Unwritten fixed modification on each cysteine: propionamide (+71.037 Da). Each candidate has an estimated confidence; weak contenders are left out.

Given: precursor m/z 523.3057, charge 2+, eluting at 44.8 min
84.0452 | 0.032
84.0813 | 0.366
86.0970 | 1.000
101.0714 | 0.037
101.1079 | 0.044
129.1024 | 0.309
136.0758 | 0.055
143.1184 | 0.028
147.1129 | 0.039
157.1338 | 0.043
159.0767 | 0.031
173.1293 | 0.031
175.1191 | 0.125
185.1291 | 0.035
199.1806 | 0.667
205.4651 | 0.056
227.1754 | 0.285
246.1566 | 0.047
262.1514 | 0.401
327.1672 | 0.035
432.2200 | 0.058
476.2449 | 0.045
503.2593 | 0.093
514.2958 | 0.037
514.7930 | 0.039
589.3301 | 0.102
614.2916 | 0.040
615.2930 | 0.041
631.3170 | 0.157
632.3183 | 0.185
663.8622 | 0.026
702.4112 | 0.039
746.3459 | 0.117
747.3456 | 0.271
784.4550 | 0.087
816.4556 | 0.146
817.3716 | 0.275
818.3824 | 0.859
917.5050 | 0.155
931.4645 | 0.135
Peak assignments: y1 +R (175.1191); y2 +S (262.1514); y4 +VD (476.2449); y5 +I (589.3301); y6 +L (702.4112); y7 +N (816.4556); y8 +T (917.5050); b7 (784.4550); b3-NH3 (327.1672); a1 (101.1079); prec-H2O 2+ (514.2958); prec-NH3 2+ (514.7930); K-NH3 immonium (84.0813); L/I immonium (86.0970)
Leading candidate: KTNLIVDSR, probability 99%
Modifications: none; Chemical formula: C44H80N14O15; Mass error: +3.9 ppm; Share of listed intensity explained: 40%; Cleavages seen: 7 of 8; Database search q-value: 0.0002; Species: Homo sapiens

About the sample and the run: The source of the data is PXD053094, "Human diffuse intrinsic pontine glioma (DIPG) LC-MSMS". Sample: Homo sapiens. The sample: material: anti-Flag immunoprecipitate from whole-cell lysate; extract: Flag affinity pull-down, SDS-PAGE gel bands. Protease for the digest: trypsin. Spectra from Q Exactive HF, fragmentation method HCD.